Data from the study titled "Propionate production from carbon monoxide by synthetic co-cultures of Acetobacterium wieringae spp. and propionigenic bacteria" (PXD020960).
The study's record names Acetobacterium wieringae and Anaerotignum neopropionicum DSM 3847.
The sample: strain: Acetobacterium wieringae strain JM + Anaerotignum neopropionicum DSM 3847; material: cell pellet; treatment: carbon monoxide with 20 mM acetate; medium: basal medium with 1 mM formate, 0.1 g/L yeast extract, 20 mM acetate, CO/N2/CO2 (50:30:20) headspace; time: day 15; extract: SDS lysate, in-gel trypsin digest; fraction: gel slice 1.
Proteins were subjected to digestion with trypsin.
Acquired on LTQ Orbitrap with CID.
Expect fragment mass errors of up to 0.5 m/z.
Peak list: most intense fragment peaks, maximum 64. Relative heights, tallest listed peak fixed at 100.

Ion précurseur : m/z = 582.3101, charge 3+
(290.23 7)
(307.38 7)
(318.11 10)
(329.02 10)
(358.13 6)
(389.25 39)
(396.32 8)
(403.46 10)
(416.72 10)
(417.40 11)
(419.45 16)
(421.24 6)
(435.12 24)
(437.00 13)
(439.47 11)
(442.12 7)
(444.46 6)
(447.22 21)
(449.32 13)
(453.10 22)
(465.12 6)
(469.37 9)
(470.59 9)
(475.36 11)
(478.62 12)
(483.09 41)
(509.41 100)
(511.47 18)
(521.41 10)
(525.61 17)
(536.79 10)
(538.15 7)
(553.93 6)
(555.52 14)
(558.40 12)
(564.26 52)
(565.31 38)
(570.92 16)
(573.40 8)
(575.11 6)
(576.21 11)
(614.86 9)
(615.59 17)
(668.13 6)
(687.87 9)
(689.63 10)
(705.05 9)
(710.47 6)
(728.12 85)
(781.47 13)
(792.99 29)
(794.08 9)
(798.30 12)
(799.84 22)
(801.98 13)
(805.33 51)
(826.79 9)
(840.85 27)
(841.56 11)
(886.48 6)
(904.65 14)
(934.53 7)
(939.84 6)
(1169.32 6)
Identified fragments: y4 (447.22), y5 +E (576.21), y7 +ND (805.33), y8^2 +V (453.10), y9^2 +L (509.41), y12^2 +IMI (687.87), y14^2 +DI (801.98), b7 (728.12), b8 +L (841.56), b8^2 (421.24), b15^2 (799.84), y8-H2O (886.48), b7-H2O (710.47)
Potential peptides:
#1 AADIIMILVNDETQAK (99%)
Explained intensity: 34% | Backbone bonds with an ion: 8 of 15 | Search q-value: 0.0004 | Source protein: Ketol-acid reductoisomerase (NADP(+)) (ilvC, A0A136WBH6) | Organism: Anaerotignum neopropionicum | Order not fixed by the main ion series: D3-I4, I5-I7, N10-D11, T13-A15